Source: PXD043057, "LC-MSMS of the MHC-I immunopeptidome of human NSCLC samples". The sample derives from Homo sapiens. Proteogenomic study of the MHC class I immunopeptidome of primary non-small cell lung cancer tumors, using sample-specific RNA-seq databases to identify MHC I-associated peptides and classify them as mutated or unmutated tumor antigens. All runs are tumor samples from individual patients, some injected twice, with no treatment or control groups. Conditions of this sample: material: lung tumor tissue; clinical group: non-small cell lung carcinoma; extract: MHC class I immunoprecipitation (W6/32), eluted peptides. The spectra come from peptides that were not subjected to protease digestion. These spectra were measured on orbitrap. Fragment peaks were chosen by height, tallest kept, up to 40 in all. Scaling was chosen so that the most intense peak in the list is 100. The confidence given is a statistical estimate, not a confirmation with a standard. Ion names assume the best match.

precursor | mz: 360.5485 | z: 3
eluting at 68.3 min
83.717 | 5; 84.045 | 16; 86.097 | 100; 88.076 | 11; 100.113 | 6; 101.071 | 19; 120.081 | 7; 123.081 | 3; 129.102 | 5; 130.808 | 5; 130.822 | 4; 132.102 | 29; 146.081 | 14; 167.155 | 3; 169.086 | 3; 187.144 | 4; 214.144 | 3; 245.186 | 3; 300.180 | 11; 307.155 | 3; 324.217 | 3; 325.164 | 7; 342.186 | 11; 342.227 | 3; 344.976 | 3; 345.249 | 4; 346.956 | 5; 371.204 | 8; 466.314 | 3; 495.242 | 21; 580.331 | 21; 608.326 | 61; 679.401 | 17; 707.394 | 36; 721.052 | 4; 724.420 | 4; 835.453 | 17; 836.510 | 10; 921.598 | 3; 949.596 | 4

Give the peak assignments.
- y1, 132.102
- y2, 245.186
- b4, 495.242
- b5, 608.326
- b6, 707.394
- b7, 835.453
- a5, 580.331
- a6, 679.401
- imm Q-NH3, 84.045
- imm L/I, 86.097
- imm Q, 101.071

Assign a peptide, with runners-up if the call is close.
RHSNLVQLL
Estimated confidence: 0.99
Also possible: none

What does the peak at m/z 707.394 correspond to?
At m/z 707.394: b6, corresponding to the first 6 residues (RHSNLV), charge 1+.